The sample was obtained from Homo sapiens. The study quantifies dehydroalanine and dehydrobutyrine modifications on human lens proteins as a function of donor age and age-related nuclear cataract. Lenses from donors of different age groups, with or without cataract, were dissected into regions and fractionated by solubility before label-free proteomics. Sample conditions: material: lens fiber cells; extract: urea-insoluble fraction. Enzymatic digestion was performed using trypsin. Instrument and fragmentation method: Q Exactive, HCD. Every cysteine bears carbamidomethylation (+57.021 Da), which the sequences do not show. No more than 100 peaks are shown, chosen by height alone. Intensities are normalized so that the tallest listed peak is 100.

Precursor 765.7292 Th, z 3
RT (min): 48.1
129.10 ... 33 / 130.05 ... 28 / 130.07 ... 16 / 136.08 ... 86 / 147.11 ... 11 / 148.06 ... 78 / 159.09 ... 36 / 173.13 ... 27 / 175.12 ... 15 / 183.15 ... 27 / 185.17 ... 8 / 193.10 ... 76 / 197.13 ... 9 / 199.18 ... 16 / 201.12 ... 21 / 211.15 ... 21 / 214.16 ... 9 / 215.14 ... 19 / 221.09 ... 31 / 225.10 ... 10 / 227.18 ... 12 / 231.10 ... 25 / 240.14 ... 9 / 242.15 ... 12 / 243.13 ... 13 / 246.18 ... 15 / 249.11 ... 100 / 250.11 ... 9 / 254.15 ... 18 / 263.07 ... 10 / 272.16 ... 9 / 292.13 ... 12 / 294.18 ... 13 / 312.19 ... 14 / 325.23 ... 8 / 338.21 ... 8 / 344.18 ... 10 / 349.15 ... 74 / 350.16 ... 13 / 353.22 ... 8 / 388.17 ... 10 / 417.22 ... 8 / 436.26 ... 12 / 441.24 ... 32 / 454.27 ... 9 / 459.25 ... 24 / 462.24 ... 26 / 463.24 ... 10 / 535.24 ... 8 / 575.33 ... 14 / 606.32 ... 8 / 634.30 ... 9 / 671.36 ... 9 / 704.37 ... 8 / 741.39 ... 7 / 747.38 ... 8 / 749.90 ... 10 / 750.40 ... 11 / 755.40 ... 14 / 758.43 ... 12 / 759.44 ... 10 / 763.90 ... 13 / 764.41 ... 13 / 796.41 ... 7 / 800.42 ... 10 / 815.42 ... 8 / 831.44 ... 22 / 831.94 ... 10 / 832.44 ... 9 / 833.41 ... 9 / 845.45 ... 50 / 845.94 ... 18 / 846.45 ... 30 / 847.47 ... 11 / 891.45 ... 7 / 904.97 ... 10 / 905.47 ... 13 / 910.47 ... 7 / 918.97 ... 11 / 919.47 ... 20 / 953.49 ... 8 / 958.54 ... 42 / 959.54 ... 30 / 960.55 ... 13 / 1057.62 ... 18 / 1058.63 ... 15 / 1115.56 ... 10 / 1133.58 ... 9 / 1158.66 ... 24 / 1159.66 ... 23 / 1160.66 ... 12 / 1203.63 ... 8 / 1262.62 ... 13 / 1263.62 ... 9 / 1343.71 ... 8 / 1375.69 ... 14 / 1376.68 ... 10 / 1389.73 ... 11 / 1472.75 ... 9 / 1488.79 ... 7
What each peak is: 148.06: y1; 249.11: y2; 459.25: y4; 606.32: y5; 796.41: y13(2+); 221.09: b2; 349.15: b3; 462.24: b4; 575.33: b5; 704.37: b6; 833.41: b7; 1203.63: b10; 1389.73: b12; 763.90: b13(2+); 918.97: b15(2+); 130.05: y1-H2O; 231.10: y2-H2O; 344.18: y3-H2O; 441.24: y4-H2O; 193.10: a2; 183.15: int. PL-CO; 197.13: int. LT-H2O; 199.18: int. LL-CO; 211.15: int. PL; 214.16: int. QL-CO; 215.14: int. LT; 225.10: int. SH; 227.18: int. LL; 242.15: int. QL; 243.13: int. LE; 292.13: int. YQ; 294.18: int. PLT-H2O; 312.19: int. PLT; 388.17: int. SHY; 535.24: int. SHYF; 136.08: Y immonium; 250.11: y2 isotope; 350.16: b3 isotope; 463.24: b4 isotope; 764.41: b13(2+) isotope; 919.47: b15(2+) isotope
Shortlist:
1. GYQLLEEEKIVSHYFPLTE: 99%
Formula: C107H159N23O33; Theoretical neutral mass: 2294.1471 Da; Precursor error: +8.1 ppm; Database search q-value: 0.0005; Taxon: Homo sapiens; Observed mass: 2294.166 Da; Residues whose order the peaks leave open: G1-Y2, E8-I10, V11-S12, P16-L17